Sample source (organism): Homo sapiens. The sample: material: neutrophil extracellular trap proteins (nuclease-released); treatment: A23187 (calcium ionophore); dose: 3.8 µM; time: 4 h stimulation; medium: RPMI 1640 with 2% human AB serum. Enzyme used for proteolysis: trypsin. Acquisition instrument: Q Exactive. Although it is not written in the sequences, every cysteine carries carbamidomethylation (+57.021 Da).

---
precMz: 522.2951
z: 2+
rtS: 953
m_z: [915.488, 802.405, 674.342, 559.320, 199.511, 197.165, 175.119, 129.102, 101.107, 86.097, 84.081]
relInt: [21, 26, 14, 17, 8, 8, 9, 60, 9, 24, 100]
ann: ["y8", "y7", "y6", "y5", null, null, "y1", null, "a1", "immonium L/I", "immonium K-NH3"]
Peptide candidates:
- KLQDAEIAR (99%)
Monoisotopic mass: 1042.5771 Da; Matched intensity: 74%; Cleavages seen: 5 of 8; Protein match: Protein S100-A6 (S100A6, P06703); Residues: 47-55; Species: Homo sapiens; Termini: one end was not made by the enzyme